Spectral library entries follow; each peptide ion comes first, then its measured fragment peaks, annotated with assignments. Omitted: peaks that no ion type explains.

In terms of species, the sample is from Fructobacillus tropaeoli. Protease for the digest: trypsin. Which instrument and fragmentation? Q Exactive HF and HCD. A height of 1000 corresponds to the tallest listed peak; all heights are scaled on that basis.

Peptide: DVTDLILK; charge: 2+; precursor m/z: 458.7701
[72.081,262] [immonium V]
[74.061,28] [immonium T]
[84.081,42] [immonium K-NH3]
[86.097,316] [immonium L/I]
[88.040,40] [a(1)]
[129.102,62] [y(1)-H2O]
[130.086,46] [y(1)-NH3]
[147.113,102] [y(1)]
[187.108,1000] [a(2)]
[199.180,24] [int. LI-CO]
[201.123,12] [int. VT]
[215.103,94] [b(2)]
[217.081,41] [int. TD]
[227.176,29] [int. LI]
[229.118,25] [int. DL]
[242.186,23] [y(2)-H2O]
[260.197,149] [y(2)]
[330.166,220] [int. TDL]
[342.202,23] [int. DLI]
[373.280,42] [y(3)]
[443.250,81] [int. TDLI]
[486.365,52] [y(4)]
[601.392,29] [y(5)]
[702.439,104] [y(6)]
Probability: 99%

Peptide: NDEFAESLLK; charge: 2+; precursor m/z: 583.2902
[84.045,83] [immonium E-H2O]
[84.082,134] [immonium K-NH3]
[86.097,1000] [immonium L/I]
[87.056,316] [a(1)]
[88.040,448] [immonium D]
[102.055,224] [immonium E]
[120.081,398] [immonium F]
[129.102,221] [y(1)-H2O]
[130.086,119] [y(1)-NH3]
[147.113,325] [y(1)]
[191.118,121] [int. FA-CO]
[201.123,46] [int. SL]
[202.082,250] [a(2)]
[212.066,46] [b(2)-H2O]
[213.051,140] [b(2)-NH3]
[217.081,86] [int. ES]
[219.113,70] [int. FA]
[230.077,511] [b(2)]
[245.077,70] [int. DE]
[260.197,152] [y(2)]
[288.119,43] [int. AES]
[341.110,42] [b(3)-H2O]
[342.093,79] [b(3)-NH3]
[359.119,251] [b(3)]
[373.281,52] [y(3)]
[401.205,51] [int. AESL]
[460.313,189] [y(4)]
[589.357,137] [y(5)]
[660.391,217] [y(6)]
[807.465,85] [y(7)]
Probability: 99%

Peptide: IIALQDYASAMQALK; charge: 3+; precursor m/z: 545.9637
[60.045,74] [immonium S]
[84.045,129] [immonium Q-NH3]
[84.081,52] [immonium K-NH3]
[86.097,1000] [immonium L/I]
[88.040,57] [immonium D]
[101.071,162] [immonium Q]
[104.053,78] [immonium M]
[129.102,56] [y(1)-H2O]
[130.086,60] [y(1)-NH3]
[131.082,86] [int. AS-CO]
[136.076,988] [immonium Y]
[147.113,100] [y(1)]
[157.134,109] [int. IA-CO]
[159.077,54] [int. AS]
[185.128,103] [int. IA]
[199.181,389] [a(2)]
[200.103,31] [int. QA]
[203.085,18] [int. AM]
[227.175,191] [b(2)]
[230.113,53] [int. ASA]
[242.149,42] [int. LQ]
[244.092,115] [int. QD]
[260.107,52] [int. MQ]
[260.197,52] [y(2)]
[298.212,180] [b(3)]
[313.187,61] [int. ALQ]
[331.142,63] [int. AMQ]
[331.234,80] [y(3)]
[350.135,18] [int. DYA]
[357.176,71] [int. LQD]
[383.301,46] [a(4)]
[402.179,25] [int. AMQA]
[407.156,24] [int. QDY]
[411.298,55] [b(4)]
[426.270,27] [int. IALQ]
[428.215,96] [int. ALQD]
[441.283,21] [y(4)-H2O]
[442.267,39] [y(4)-NH3]
[459.292,51] [y(4)]
[539.354,18] [b(5)]
[590.333,105] [y(5)]
[654.378,60] [b(6)]
[661.369,72] [y(6)]
[748.402,121] [y(7)]
[819.435,31] [y(8)]
Probability: 99%

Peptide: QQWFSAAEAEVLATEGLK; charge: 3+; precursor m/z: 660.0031
[72.081,1000] [immonium V]
[84.045,309] [immonium E-H2O]
[84.081,67] [immonium K-NH3]
[86.097,549] [immonium L/I]
[101.071,78] [a(1)]
[102.055,621] [immonium E]
[120.081,94] [immonium F]
[129.102,102] [y(1)-H2O]
[130.086,64] [y(1)-NH3]
[143.081,27] [int. AA]
[147.113,140] [y(1)]
[155.081,25] [int. AT-H2O]
[159.091,100] [immonium W]
[173.092,92] [int. AT]
[183.075,49] [int. AE-H2O]
[185.165,62] [int. VL-CO]
[201.087,411] [int. AE]
[213.159,41] [int. VL]
[229.117,35] [int. EV]
[239.112,25] [b(2)-H2O]
[240.097,35] [b(2)-NH3]
[257.124,66] [b(2)]
[260.196,31] [y(2)]
[272.124,64] [int. AAE]
[288.118,37] [int. TEG]
[300.154,60] [int. AEV]
[312.118,30] [int. EAE-H2O]
[317.218,170] [y(3)]
[330.130,29] [int. EAE]
[359.155,55] [int. SAAE]
[426.177,116] [b(3)-NH3]
[428.247,33] [y(4)-H2O]
[443.201,48] [b(3)]
[446.261,89] [y(4)]
[547.307,190] [y(5)]
[573.245,48] [b(4)-NH3]
[600.333,26] [y(6)-H2O]
[618.344,348] [y(6)]
[730.325,32] [b(6)-H2O]
[731.431,184] [y(7)]
[748.341,48] [b(6)]
[830.490,41] [y(8)]
Probability: 99%

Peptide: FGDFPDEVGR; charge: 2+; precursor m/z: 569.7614
[70.066,400] [immonium P]
[72.081,325] [immonium V]
[84.045,91] [immonium E-H2O]
[88.039,48] [immonium D]
[102.055,132] [immonium E]
[120.081,1000] [immonium F]
[175.118,128] [y(1)]
[177.102,81] [a(2)]
[205.097,152] [b(2)]
[320.124,447] [b(3)]
[331.209,80] [y(3)]
[342.130,51] [int. PDE]
[460.252,114] [y(4)]
[672.336,261] [y(6)]
Probability: 99%